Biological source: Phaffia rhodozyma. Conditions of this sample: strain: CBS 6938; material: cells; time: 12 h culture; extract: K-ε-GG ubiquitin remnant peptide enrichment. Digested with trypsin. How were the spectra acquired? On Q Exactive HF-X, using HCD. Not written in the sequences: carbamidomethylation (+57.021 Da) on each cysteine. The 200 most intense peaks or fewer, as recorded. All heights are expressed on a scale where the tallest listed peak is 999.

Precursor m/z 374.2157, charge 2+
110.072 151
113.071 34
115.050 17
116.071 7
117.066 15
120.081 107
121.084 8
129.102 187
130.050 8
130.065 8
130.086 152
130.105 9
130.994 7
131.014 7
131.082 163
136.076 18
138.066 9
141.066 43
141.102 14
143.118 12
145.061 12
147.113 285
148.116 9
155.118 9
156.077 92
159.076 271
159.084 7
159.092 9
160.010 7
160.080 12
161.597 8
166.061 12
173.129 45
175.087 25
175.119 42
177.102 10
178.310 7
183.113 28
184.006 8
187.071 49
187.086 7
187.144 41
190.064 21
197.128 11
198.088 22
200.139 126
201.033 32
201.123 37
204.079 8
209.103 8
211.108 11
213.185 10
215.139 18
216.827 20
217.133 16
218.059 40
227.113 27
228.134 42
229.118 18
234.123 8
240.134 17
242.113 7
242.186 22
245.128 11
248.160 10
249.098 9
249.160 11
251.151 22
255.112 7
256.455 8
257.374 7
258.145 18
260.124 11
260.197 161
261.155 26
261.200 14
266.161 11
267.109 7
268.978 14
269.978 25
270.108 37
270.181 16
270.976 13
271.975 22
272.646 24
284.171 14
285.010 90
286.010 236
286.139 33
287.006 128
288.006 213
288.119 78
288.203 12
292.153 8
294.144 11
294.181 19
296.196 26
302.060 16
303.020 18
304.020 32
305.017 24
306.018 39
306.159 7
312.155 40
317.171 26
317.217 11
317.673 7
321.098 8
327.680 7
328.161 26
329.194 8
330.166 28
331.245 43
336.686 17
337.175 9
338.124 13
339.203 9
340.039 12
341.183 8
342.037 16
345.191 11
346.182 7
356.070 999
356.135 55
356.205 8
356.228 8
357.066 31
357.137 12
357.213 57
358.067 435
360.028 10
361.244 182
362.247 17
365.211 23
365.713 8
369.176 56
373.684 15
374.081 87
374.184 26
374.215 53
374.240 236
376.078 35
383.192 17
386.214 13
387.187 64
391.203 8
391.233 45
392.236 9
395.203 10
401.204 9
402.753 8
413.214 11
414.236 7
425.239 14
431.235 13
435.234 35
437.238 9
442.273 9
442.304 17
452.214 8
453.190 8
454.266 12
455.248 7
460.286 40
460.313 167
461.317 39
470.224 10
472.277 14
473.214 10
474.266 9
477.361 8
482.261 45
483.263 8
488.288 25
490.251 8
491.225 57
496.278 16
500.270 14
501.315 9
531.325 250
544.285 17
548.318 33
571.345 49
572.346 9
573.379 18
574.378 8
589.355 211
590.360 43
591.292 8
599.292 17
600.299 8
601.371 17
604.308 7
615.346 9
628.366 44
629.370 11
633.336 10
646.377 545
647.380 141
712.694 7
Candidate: TGEVTLK
Confidence: confident
Modified residues: none; Monoisotopic mass: 746.4174 Da; Precursor mass error: -0.8 ppm; Intensity explained: 36%; Cleavages seen: 6 of 6; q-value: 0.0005; Protein's organism: Phaffia rhodozyma; Observed mass: 746.417 Da; Residues whose order the peaks leave open: none
Interpreted peaks:
* 129.10 = y1-H2O
* 130.09 = y1-NH3
* 131.08 = a2
* 141.07 = b2-H2O
* 147.11 = y1
* 148.12 = y1 13C
* 159.08 = b2
* 242.19 = y2-H2O
* 260.12 = a3
* 260.20 = y2
* 261.20 = y2 13C
* 270.11 = b3-H2O
* 286.14 = internal GEV
* 288.12 = b3
* 312.16 = internal EVT-H2O
* 330.17 = internal EVT
* 361.24 = y3
* 362.25 = y3 13C
* 365.21 = p-H2O++
* 365.71 = p-H2O++ 13C
* 369.18 = b4-H2O
* 374.22 = p++
* 387.19 = b4
* 442.30 = y4-H2O
* 460.31 = y4
* 461.32 = y4 13C
* 470.22 = b5-H2O
* 571.35 = y5-H2O
* 572.35 = y5-H2O 13C
* 589.36 = y5
* 590.36 = y5 13C
* 628.37 = y6-H2O
* 629.37 = y6-H2O 13C
* 646.38 = y6
* 647.38 = y6 13C